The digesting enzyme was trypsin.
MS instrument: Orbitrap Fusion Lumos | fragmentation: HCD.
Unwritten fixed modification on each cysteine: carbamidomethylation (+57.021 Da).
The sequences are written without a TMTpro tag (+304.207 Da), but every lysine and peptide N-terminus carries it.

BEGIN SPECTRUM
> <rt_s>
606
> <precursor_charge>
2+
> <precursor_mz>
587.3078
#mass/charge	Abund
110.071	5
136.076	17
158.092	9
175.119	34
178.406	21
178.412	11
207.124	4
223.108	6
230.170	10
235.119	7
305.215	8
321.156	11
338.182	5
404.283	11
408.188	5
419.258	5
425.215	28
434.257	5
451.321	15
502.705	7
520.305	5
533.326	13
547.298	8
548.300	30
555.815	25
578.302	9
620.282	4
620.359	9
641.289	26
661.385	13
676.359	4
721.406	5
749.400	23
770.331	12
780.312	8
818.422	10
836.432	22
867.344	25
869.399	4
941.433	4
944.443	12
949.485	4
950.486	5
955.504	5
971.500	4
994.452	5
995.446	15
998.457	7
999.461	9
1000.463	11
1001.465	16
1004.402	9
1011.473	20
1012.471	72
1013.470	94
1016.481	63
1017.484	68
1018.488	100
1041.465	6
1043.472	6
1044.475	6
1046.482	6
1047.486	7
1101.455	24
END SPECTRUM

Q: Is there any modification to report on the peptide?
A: No reportable modification.

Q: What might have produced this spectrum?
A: VESESYR - almost certain

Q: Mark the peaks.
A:
- 136.076: imm Y
- 158.092: y1-NH3
- 175.119: y1
- 305.215: whole tag
- 321.156: y2-NH3
- 338.182: y2
- 404.283: b1
- 408.188: y3-NH3
- 425.215: y3
- 533.326: b2
- 578.302: precursor-H2O++
- 620.359: b3
- 641.289: y5
- 721.406: a4
- 749.400: b4
- 770.331: y6
- 818.422: b5-H2O
- 836.432: b5